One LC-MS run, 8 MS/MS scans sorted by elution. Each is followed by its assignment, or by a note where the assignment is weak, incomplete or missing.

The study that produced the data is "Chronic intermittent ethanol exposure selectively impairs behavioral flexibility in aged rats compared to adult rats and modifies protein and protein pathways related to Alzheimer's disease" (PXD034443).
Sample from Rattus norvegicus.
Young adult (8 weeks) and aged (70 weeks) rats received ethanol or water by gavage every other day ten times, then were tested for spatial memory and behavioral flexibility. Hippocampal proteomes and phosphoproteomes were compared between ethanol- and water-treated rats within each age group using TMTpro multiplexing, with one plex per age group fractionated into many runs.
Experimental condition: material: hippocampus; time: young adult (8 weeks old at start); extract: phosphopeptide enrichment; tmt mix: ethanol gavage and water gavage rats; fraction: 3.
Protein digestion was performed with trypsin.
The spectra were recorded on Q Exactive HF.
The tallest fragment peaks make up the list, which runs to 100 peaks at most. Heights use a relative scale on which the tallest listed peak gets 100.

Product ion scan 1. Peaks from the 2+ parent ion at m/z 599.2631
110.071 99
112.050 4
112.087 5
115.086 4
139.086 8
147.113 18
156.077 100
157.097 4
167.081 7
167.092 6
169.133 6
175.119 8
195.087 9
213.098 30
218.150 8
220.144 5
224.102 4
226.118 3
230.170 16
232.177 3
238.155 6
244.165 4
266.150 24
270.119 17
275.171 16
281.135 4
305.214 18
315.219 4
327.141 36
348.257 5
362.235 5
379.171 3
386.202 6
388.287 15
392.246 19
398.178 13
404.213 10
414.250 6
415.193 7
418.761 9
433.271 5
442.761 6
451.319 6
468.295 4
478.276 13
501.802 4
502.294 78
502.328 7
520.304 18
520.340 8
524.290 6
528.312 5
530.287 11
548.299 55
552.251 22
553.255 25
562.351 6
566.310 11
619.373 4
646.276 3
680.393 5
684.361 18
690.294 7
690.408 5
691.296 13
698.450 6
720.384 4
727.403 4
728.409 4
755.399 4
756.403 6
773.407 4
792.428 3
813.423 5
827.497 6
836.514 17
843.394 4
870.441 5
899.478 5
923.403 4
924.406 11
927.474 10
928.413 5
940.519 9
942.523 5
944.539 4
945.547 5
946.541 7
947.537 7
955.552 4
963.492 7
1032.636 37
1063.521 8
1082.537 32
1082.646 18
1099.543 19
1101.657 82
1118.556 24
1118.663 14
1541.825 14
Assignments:
156.077  y1
213.098  y2
270.119  y3
327.141  y4
398.178  y5
552.251  y7
392.246  b1
646.276  b3
928.413  b7
195.087  y2-H2O
548.299  b3-H3PO4
773.407  b6-H3PO4
226.118  int(PGA)
110.071  imm(H)
305.214  tag ion
ID: [TMTpro]-SSS[Phospho]PGAGGGH 0.80; [TMTpro]-SS[Phospho]SPGAGGGH 0.20
Same sequence; the site is what is uncertain.

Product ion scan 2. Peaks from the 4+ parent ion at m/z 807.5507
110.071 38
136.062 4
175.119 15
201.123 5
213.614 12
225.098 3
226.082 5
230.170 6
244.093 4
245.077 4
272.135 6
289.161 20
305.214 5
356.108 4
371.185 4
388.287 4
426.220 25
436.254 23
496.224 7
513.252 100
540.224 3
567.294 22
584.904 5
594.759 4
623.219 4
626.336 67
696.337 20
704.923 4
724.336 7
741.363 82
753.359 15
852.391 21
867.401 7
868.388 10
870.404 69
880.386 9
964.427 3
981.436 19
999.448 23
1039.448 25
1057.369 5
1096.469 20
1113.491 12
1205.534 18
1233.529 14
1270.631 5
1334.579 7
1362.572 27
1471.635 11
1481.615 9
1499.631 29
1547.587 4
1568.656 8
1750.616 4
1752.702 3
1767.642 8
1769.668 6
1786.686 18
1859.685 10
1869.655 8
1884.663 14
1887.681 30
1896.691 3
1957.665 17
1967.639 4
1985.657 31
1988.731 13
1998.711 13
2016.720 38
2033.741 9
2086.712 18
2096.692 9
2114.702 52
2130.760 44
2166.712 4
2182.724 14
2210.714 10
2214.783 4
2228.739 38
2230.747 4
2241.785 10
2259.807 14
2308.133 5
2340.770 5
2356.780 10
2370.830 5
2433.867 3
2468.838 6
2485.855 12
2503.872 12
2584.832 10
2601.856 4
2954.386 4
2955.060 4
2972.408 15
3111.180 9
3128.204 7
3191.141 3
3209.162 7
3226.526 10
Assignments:
175.119  y1
289.161  y2
426.220  y3
213.614  y3++
513.252  y4
626.336  y5
741.363  y6
371.185  y6++
870.404  y7
999.448  y8
1113.491  y9
272.135  y2-NH3
496.224  y4-NH3
724.336  y6-NH3
852.391  y7-H2O
981.436  y8-H2O
1096.469  y9-NH3
2230.747  y17-NH3
2340.770  b17-NH3
2468.838  b18-H2O
201.123  int(IS)
225.098  int(SH)
226.082  int(EN-H2O)
244.093  int(EN)
245.077  int(ED)
110.071  imm(H)
305.214  tag ion
ID: [TMTpro]-M[Oxidation]EGNGNGHEHC[Carbamidomethyl]S[Phospho]DC[Carbamidomethyl]ENEEDISHNR 0.70; [TMTpro]-MEGNGNGHEH[Oxidation]C[Carbamidomethyl]S[Phospho]DC[Carbamidomethyl]ENEEDISHNR 0.10; [TMTpro]-MEGNGNGH[Oxidation]EHC[Carbamidomethyl]S[Phospho]DC[Carbamidomethyl]ENEEDISHNR 0.10
Same sequence; the site is what is uncertain.

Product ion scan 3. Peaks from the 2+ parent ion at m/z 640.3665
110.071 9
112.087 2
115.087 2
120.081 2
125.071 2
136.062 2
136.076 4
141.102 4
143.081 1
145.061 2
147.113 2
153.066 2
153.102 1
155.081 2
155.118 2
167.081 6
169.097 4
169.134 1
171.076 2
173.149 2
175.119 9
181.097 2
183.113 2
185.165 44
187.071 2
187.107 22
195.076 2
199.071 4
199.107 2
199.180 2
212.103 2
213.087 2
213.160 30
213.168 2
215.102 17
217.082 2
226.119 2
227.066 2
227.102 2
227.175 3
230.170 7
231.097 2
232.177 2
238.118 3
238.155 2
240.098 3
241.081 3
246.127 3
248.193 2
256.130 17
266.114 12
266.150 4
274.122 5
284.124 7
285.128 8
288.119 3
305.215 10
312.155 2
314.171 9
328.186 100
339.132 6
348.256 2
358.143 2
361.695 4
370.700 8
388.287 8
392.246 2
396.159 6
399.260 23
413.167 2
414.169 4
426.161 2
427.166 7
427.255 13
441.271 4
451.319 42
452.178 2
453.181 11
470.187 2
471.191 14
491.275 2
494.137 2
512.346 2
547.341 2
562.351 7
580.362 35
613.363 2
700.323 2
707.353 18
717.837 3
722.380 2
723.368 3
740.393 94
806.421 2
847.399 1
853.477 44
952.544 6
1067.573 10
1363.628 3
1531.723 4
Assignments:
451.319  y1
580.362  y2
740.393  y3
853.477  y4
952.544  y5
1067.573  y6
213.160  b2
328.186  b3
427.255  b4
562.351  y2-H2O
722.380  y3-H2O
723.368  y3-NH3
185.165  a2
399.260  a4
187.107  int(VD-CO)
215.102  int(VD)
246.127  int(IC[Carbamidomethyl]-CO)
274.122  int(IC[Carbamidomethyl])
314.171  int(VDV)
305.215  tag ion
ID: LVDVIC[Carbamidomethyl]EK[TMTpro] 0.99

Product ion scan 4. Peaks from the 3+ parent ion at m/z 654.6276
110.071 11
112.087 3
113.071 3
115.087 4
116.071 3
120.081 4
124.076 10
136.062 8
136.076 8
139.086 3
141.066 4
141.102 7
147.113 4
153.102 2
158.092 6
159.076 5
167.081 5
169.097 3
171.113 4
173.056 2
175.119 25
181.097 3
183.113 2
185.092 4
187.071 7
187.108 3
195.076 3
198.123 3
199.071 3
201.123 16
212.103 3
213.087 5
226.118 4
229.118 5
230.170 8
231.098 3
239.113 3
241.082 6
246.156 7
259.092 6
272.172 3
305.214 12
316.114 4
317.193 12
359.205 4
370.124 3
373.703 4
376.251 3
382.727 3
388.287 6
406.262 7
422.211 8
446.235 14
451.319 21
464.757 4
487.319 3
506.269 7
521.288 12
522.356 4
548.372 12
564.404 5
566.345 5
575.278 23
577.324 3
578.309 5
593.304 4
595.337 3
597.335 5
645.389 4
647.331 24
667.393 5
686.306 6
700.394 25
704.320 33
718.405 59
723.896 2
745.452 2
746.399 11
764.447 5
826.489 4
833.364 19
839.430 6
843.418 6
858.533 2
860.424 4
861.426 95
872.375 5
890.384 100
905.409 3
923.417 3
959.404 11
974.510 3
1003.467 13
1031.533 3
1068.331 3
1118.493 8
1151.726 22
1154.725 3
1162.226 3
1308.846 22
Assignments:
175.119  y1
246.156  y2
317.193  y3
446.235  y4
575.278  y5
704.320  y6
833.364  y7
890.384  y8
1003.467  y9
1118.493  y10
406.262  b1
521.288  b2
578.309  b3
959.404  b6
158.092  y1-NH3
686.306  y6-H2O
872.375  y8-H2O
647.331  b4-H3PO4
746.399  b5-H3PO4
861.426  b6-H3PO4
974.510  b7-H3PO4
1031.533  b8-H3PO4
159.076  int(GE-CO)
171.113  int(LG)
173.056  int(N[Deamidated]G)
187.071  int(GE)
201.123  int(DL-CO)
229.118  int(DL)
231.098  int(EE-CO)
241.082  int(EE-H2O)
259.092  int(EE)
316.114  int(GEE)
112.087  imm(R-NH3)
305.214  tag ion
ID: [TMTpro]-TN[Deamidated]GS[Phospho]VDLGEEEEAAR 0.90

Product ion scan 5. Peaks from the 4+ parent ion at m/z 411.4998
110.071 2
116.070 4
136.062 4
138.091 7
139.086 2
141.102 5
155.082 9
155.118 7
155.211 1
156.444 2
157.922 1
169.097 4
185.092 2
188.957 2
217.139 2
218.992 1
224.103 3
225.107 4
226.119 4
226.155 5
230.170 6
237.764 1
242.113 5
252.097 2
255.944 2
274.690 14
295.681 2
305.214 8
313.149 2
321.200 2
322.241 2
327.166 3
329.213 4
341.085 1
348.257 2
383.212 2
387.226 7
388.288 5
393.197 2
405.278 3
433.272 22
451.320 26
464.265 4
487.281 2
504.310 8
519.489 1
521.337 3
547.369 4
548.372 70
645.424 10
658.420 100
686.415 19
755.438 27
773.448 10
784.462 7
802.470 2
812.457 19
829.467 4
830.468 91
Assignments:
451.320  y1
548.372  y2
274.690  y2++
645.424  y3
433.272  b1
504.310  b2
686.415  b4
773.448  b5
830.468  b6
487.281  b2-NH3
755.438  b5-H2O
812.457  b6-H2O
405.278  a1
658.420  a4
802.470  a6
141.102  int(PA-CO)
155.082  int(GP)
169.097  int(PA)
224.103  int(SGP-H2O)
226.119  int(GPA)
242.113  int(SGP)
313.149  int(SGPA)
327.166  int(S[Dehydrated]ISG)
305.214  tag ion
ID: [TMTpro]-QAS[Dehydrated]ISGPAPPK[TMTpro] 0.60; [TMTpro]-QASIS[Dehydrated]GPAPPK[TMTpro] 0.30
Same sequence; the site is what is uncertain.

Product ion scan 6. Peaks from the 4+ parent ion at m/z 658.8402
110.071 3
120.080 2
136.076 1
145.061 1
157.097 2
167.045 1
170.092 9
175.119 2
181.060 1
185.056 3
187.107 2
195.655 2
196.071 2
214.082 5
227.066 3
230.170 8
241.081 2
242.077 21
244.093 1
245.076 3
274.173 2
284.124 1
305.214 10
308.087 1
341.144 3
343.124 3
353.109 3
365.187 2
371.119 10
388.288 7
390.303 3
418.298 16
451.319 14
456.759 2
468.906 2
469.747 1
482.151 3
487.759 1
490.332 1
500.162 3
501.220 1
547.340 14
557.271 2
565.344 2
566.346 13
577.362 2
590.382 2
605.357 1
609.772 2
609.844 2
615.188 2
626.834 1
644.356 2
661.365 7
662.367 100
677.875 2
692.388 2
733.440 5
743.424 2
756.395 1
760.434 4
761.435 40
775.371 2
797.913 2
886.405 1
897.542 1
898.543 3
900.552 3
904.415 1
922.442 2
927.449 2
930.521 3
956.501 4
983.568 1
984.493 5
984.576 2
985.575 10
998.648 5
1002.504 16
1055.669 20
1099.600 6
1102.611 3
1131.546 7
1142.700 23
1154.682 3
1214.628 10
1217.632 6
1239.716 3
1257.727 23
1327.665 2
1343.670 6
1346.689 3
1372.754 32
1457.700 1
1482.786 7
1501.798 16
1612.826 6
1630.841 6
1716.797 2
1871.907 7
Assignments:
451.319  y1
566.346  y2
998.648  y3
1055.669  y4
1142.700  y5
1257.727  y6
1372.754  y7
1501.798  y8
1630.841  y9
1871.907  y12
418.298  b1
547.340  b2
662.367  b3
761.435  b4
1002.504  b7
1131.546  b8
1239.716  y6-H2O
677.875  y7-H2O++
1612.826  y9-H2O
927.449  y12-H2O++
644.356  b3-H2O
743.424  b4-H2O
984.493  b7-H2O
390.303  a1
733.440  a4
145.061  int(SG)
157.097  int(VG)
167.045  int(S[Dehydrated]D-H2O)
185.056  int(S[Dehydrated]D)
227.066  int(ED-H2O)
242.077  int(GS[Dehydrated]D)
245.076  int(ED)
341.144  int(DVGS[Dehydrated])
371.119  int(GS[Dehydrated]DE)
490.332  int(GK[TMTpro])
577.362  int(SGK[TMTpro])
605.357  int(GK[TMTpro]D)
692.388  int(DSGK[TMTpro])
305.214  tag ion
ID: [TMTpro]-IEDVGS[Dehydrated]DEEDDSGK[TMTpro]DK[TMTpro] 0.80; [TMTpro]-IEDVGSD[Dehydrated]EEDDSGK[TMTpro]DK[TMTpro] 0.10
Same sequence; the site is what is uncertain.

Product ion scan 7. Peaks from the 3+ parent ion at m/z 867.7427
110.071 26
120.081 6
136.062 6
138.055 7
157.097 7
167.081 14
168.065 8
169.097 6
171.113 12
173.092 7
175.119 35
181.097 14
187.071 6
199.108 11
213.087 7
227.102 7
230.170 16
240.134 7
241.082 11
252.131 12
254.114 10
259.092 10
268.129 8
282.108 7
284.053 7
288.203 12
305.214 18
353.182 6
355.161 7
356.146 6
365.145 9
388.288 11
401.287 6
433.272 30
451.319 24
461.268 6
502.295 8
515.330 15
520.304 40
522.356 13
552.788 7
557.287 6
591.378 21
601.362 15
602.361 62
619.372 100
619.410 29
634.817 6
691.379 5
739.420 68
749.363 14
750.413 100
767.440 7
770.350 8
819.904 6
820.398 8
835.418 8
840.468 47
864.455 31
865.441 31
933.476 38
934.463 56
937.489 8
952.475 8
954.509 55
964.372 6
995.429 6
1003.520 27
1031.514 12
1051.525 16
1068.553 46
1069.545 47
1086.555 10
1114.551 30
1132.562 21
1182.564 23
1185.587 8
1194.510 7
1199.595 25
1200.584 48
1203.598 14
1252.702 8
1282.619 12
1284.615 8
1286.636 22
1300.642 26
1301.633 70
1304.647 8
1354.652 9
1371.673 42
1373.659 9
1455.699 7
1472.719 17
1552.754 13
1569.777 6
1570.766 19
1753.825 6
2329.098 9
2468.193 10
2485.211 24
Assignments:
175.119  y1
288.203  y2
401.287  y3
515.330  y4
602.361  y5
739.420  y6
840.468  y7
954.509  y8
1068.553  y9
1199.595  y10
1300.642  y11
1371.673  y12
1472.719  y13
1569.777  y14
433.272  b1
520.304  b2
619.372  b3
750.413  b4
865.441  b5
937.489  y8-NH3
1051.525  y9-NH3
1182.564  y10-NH3
1282.619  y11-H2O
1354.652  y12-NH3
1455.699  y13-NH3
1552.754  y14-NH3
819.904  y15-H3PO4++
1753.825  y16-H3PO4
502.295  b2-H2O
601.362  b3-H2O
934.463  b6-H3PO4
1031.514  b7-H3PO4
1132.562  b8-H3PO4
1203.598  b9-H3PO4
1304.647  b10-H3PO4
591.378  a3
171.113  int(PT-CO)
173.092  int(TA)
181.097  int(PT-H2O)
199.108  int(PT)
110.071  imm(H)
305.214  tag ion
820.398  y15-H3PO4++ isotope
ID: [TMTpro]-QSVMN[Deamidated]S[Phospho]PTATMNNTHSNILR 0.90

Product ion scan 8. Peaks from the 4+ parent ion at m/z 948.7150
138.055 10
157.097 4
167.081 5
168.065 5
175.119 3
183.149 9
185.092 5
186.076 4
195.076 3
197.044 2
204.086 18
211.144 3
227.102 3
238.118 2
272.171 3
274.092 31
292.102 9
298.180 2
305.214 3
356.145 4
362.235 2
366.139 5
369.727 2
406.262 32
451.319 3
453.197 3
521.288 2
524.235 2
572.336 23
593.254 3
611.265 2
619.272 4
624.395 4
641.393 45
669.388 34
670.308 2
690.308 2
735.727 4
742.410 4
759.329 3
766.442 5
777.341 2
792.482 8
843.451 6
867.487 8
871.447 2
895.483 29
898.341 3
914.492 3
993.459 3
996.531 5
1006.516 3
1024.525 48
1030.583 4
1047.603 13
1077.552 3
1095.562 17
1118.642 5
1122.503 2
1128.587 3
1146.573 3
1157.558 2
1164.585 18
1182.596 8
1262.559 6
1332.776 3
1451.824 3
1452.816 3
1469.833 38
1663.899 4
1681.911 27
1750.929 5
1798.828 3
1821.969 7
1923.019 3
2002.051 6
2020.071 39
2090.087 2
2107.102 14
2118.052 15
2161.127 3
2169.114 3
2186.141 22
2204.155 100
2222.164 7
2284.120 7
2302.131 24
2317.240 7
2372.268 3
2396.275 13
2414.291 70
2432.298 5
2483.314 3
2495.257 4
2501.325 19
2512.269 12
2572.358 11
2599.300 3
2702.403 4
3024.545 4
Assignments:
175.119  y1
272.171  y2
624.395  y5
792.482  y7
1047.603  y10
1118.642  y11
1332.776  y13
1469.833  y14
1681.911  y16
2302.131  y22
2512.269  y24
2599.300  y25
406.262  b1
670.308  b3
993.459  b6
1122.503  b7
1030.583  y10-NH3
1451.824  y14-H2O
1452.816  y14-NH3
1663.899  y16-H2O
1750.929  y17-H2O
1821.969  y18-H2O
1923.019  y19-H2O
2020.071  y20-H2O
2107.102  y21-H3PO4
2204.155  y22-H3PO4
2284.120  y22-H2O
2317.240  y23-H3PO4
2414.291  y24-H3PO4
2495.257  y24-NH3
2501.325  y25-H3PO4
2572.358  y26-H3PO4
3024.545  y30-H3PO4
572.336  b3-H3PO4
669.388  b4-H3PO4
766.442  b5-H3PO4
895.483  b6-H3PO4
1024.525  b7-H3PO4
1095.562  b8-H3PO4
1182.596  b9-H3PO4
1262.559  b9-H2O
157.097  int(SP-CO)
167.081  int(SP-H2O)
183.149  int(PL-CO)
185.092  int(SP)
211.144  int(PL)
227.102  int(PE)
356.145  int(PEE)
453.197  int(PPEE)
524.235  int(PPEEA)
611.265  int(PPEEAS)
305.214  tag ion
ID: [TMTpro]-TPS[Phospho]PPEEASPLPS[Phospho]PTASPN[Deamidated]HTLAPASPAPVRPR 0.90